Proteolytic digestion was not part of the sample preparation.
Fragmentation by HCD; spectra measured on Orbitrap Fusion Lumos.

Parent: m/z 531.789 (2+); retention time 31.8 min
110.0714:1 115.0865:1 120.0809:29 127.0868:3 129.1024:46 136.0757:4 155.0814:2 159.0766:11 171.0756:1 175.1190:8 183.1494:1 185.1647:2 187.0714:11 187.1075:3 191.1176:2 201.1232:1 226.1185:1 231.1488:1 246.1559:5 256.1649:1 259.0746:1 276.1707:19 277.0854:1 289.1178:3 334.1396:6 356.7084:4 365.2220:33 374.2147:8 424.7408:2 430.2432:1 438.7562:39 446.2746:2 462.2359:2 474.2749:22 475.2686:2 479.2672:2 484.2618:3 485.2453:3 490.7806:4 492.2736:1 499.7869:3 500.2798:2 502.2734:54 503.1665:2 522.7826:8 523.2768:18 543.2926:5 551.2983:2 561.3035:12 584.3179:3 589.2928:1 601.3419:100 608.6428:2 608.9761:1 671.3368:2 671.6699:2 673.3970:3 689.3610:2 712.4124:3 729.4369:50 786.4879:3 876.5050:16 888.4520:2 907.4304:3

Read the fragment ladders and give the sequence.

With m/z 531.789 and charge 2+, the precursor has a neutral mass of 1061.563 Da.

In the y series, reading runs from the C-terminus and begins at water plus a proton (19.018):
y1 175.1190: +156.1012 = R
y2 246.1559: +71.0369 = A
y3 374.2147: +128.0588 = Q
y4 502.2734: +128.0587 = Q
y5 601.3419: +99.0685 = V
y6 729.4369: +128.0950 = K
y7 876.5050: +147.0681 = F
From the end of the y ladder to the whole peptide (MH+): 186.07 = perhaps W, or A + D, or E + G (order unknown)

b ladder as read from the N-terminus, with a proton (1.007) as the base:
b? 187.0714: +186.0641 = perhaps W, or A + D, or E + G (order unknown)
b? 334.1396: +147.0682 = F
b? 462.2359: +128.0963 = K
b? 561.3035: +99.0676 = V
b? 689.3610: +128.0575 = Q
b? 888.4520: +199.0910 = perhaps A + Q (order unknown)
Taking water and the last b ion from MH+ leaves 156.11 = R

Partial sequence: [186.0641 Da]FKVQQAR.

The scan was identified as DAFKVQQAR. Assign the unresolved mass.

Gap 186.0641 -> DA (186.064)
Calculated mass 1061.562 Da; observed 1061.563 Da.

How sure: confident
Peak assignments:
m/z 120.0809: immonium F
m/z 159.0766: a2
m/z 175.1190: y1
m/z 187.0714: b2
m/z 246.1559: y2
m/z 276.1707: internal FK
m/z 334.1396: b3
m/z 356.7084: y6-NH3++
m/z 365.2220: y6++
m/z 374.2147: y3
m/z 430.2432: y7-NH3++
m/z 438.7562: y7++
m/z 446.2746: internal AFKV
m/z 462.2359: b4
m/z 474.2749: y8++
m/z 484.2618: y4-H2O
m/z 485.2453: y4-NH3
m/z 502.2734: y4
m/z 522.7826: prec-H2O++
m/z 523.2768: prec-NH3++
m/z 543.2926: b5-H2O
m/z 561.3035: b5
m/z 584.3179: y5-NH3
m/z 601.3419: y5
m/z 689.3610: b6
m/z 712.4124: y6-NH3
m/z 729.4369: y6
m/z 876.5050: y7
m/z 888.4520: b8